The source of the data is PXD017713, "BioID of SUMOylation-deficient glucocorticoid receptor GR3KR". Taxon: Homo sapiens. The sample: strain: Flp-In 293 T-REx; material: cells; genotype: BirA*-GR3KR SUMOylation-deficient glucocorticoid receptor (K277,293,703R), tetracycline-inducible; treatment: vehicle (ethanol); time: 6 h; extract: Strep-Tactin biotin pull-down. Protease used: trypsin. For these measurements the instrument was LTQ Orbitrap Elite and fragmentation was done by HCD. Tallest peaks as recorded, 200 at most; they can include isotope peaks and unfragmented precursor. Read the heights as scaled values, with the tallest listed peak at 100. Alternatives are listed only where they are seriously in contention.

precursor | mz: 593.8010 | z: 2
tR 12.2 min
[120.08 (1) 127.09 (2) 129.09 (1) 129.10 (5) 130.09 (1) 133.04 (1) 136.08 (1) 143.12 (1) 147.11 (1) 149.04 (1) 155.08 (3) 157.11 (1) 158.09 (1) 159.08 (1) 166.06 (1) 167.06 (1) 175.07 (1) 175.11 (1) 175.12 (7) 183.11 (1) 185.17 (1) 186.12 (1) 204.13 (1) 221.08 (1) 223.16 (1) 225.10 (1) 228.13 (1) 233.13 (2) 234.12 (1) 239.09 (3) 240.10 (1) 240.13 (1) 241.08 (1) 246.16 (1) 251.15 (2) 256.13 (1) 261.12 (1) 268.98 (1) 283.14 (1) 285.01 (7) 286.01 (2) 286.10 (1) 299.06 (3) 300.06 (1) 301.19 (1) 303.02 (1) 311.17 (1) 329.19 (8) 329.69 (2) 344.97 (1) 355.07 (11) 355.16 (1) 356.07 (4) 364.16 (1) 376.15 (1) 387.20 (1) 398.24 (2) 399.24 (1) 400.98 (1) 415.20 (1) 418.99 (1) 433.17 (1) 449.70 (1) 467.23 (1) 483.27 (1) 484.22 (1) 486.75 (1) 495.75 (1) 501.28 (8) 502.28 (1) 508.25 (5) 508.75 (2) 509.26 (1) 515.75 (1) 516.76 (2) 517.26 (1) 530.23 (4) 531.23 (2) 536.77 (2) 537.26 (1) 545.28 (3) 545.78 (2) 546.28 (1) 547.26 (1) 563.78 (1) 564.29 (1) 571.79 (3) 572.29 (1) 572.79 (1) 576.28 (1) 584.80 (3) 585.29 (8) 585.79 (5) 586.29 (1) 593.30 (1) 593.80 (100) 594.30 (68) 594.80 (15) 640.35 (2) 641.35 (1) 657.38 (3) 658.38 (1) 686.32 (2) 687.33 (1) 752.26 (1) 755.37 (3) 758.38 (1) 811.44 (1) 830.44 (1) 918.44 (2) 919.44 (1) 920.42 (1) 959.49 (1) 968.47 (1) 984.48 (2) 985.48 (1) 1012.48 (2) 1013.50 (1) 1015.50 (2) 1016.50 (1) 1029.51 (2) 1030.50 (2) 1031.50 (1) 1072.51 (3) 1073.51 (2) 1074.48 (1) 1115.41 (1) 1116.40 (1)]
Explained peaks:
- a2, 127.09
- imm Y, 136.08
- b2, 155.08
- y1-H2O, 157.11
- y1-NH3, 158.09
- int GT, 159.08
- y1, 175.12
- int PY-CO, 233.13
- b3-H2O, 234.12
- y2, 246.16
- int PGT, 256.13
- int PY, 261.12
- y6^2+, 329.19
- y6^2+ 13C, 329.69
- int PYD, 376.15
- y4-NH3, 387.20
- b4, 415.20
- int GPYD, 433.17
- y5-H2O, 483.27
- y5, 501.28
- y5 13C, 502.28
- y9-NH3^2+, 508.25
- y9-NH3^2+ 13C, 508.75
- y9-NH3^2+ 13C2, 509.26
- y9^2+, 516.76
- y9^2+ 13C, 517.26
- b5, 530.23
- b5 13C, 531.23
- y10-NH3^2+, 536.77
- y10-NH3^2+ 13C, 537.26
- y10^2+, 545.28
- y10^2+ 13C, 545.78
- y10^2+ 13C2, 546.28
- precursor-H2O^2+, 584.80
- precursor-NH3^2+, 585.29
- precursor-NH3^2+ 13C, 585.79
- precursor-NH3^2+ 13C2, 586.29
- precursor^2+, 593.80
- precursor^2+ 13C, 594.30
- precursor^2+ 13C2, 594.80
- y6-NH3, 640.35
- y6, 657.38
- y6 13C, 658.38
- b6, 686.32
- b6 13C, 687.33
- y7-NH3, 755.37
- y8-NH3, 918.44
- y8-NH3 13C, 919.44
- b10, 1012.48
- y9-NH3, 1015.50
- y9-NH3 13C, 1016.50
- y10-NH3, 1072.51
- y10-NH3 13C, 1073.51
Sequences that fit:
1) PGPYDRPGTAR (99%)
Formula: C51H79N17O16
Explained intensity: 78%
Protein match: Heterogeneous nuclear ribonucleoprotein F (HNRNPF, P52597)
Taxon: Homo sapiens
Neutral mass: 1185.587 Da
Order taken from the database: P3-Y4, P7-T9